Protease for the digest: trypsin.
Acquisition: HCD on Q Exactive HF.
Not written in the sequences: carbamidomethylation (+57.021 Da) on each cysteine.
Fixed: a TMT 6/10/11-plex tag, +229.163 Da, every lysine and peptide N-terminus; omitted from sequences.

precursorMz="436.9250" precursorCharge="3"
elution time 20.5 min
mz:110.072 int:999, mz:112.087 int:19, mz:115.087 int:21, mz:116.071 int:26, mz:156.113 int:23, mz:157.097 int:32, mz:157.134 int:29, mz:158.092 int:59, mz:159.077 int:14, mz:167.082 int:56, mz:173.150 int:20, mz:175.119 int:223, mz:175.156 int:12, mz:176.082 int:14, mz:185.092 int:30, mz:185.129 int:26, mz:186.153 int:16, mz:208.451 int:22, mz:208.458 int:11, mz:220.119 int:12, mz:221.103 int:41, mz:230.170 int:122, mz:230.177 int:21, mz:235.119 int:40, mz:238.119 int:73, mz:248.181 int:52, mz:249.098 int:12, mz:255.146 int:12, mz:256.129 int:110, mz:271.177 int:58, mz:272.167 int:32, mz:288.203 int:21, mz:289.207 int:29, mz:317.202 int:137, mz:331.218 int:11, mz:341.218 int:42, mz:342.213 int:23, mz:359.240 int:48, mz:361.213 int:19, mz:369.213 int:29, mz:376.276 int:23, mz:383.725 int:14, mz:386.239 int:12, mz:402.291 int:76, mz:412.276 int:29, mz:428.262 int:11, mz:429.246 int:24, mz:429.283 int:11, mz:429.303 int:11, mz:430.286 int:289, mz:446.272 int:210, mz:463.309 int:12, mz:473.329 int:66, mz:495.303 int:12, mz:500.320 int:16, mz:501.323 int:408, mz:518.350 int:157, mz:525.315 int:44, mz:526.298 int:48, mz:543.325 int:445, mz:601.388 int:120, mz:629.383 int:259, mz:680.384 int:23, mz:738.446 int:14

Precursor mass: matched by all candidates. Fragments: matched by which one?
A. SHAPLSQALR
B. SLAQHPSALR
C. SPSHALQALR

(B)
The matched b and y ions number 5 for A, 12 for B and 4 for C.

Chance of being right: 0.99
Matched peaks: 110.072 imm. H, 112.087 imm. R-NH3, 157.097 int. PS-CO, 157.134 int. LA-CO, 158.092 y1-NH3, 159.077 int. SA, 167.082 int. PS-H2O, 175.119 y1, 185.092 int. PS, 185.129 int. LA, 230.170 intact tag, 235.119 int. HP, 238.119 int. PSA-H2O, 256.129 int. PSA, 271.177 y2-NH3, 272.167 y5^2+, 288.203 y2, 289.207 a1, 317.202 b1, 342.213 y3-NH3, 359.240 y3, 369.213 int. PSAL, 383.725 b5^2+, 402.291 a2, 412.276 b2-H2O, 428.262 y4-H2O, 429.246 y4-NH3, 430.286 b2, 446.272 y4, 473.329 a3, 501.323 b3, 525.315 y5-H2O, 526.298 y5-NH3, 543.325 y5, 601.388 a4, 629.383 b4, 680.384 y6